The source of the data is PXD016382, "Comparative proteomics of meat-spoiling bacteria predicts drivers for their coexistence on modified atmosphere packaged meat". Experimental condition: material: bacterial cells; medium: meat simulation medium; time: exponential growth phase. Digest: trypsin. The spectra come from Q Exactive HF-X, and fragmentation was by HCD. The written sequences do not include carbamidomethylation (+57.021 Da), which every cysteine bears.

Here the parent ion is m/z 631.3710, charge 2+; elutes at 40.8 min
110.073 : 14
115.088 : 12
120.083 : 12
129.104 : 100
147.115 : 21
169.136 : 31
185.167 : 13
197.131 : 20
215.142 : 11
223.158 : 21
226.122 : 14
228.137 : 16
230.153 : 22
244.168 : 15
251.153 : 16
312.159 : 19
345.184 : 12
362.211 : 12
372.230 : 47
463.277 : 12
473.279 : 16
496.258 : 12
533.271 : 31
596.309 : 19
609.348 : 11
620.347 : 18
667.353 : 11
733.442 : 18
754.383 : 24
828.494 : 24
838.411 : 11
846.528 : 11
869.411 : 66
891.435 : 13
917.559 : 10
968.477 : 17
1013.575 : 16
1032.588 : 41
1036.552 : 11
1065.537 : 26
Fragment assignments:
147.115 y1+ +K
372.230 y3+ +PQ
473.279 y4+ +T
620.347 y5+ +F
733.442 y6+ +I
846.528 y7+ +L
917.559 y8+ +A
1032.588 y9+ +D
230.153 b2+ +TK
345.184 b3+ +D
129.104 y1-H2O+
362.211 IFT internal
120.083 F immonium
Sequence: TKDALIFTPQK
Assignment confidence: 99%
Mods: none
Mass error: +15.6 ppm
Bonds covered: 8 of 10
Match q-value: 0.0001
Organism: Carnobacterium maltaromaticum